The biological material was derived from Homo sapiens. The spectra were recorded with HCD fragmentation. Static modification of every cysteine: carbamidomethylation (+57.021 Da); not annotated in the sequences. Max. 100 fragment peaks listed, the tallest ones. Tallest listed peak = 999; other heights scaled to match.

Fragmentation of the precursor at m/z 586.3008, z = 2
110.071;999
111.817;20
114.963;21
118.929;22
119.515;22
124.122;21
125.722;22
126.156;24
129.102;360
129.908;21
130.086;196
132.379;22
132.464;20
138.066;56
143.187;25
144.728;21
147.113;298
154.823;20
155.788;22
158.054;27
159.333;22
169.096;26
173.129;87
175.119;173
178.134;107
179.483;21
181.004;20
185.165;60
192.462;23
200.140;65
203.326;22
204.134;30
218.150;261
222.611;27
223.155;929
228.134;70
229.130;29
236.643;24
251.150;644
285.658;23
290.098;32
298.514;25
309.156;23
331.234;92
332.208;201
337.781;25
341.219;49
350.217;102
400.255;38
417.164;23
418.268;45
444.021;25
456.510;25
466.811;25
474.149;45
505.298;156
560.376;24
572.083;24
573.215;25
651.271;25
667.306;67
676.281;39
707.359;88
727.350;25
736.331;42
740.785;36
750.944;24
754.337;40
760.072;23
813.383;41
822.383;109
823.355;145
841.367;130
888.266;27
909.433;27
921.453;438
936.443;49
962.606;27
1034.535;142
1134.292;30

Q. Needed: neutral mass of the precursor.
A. The calculation (m/z − 1.00728) × 2 returns 1170.587 Da.

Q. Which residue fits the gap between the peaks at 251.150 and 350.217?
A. The residue matching the gap of 99.067 is valine (V), residue mass 99.068.

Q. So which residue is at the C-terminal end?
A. It is lysine (K).

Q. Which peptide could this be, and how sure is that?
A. HLVDSDSSLAK [confident, 99%]

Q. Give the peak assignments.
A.
* 110.071 = immonium H
* 223.155 = a2
* 251.150 = b2
* 921.453 = y9
* 129.102 = y1-H2O
* 147.113 = y1
* 218.150 = y2
* 332.208 = b3-H2O
* 130.086 = y1-NH3
* 505.298 = y5
* 823.355 = b8-H2O
* 1034.535 = y10
* 841.367 = b8
* 822.383 = y8
* 350.217 = b3
* 331.234 = y3
* 707.359 = y7
* 667.306 = b6
* 200.140 = y2-H2O
* 936.443 = b9-H2O
* 418.268 = y4
* 736.331 = b7-H2O
* 754.337 = b7
* 400.255 = y4-H2O
* 290.098 = internal-SDS
* 417.164 = internal-VDSD

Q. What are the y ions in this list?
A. y1, y2, y3, y4, y5, y7, y8, y9 and y10.

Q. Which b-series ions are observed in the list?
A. b2, b3, b6, b7 and b8.

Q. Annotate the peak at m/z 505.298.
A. For m/z 505.298, the assignment is y5: the last 5 residues (SSLAK), charge 1+.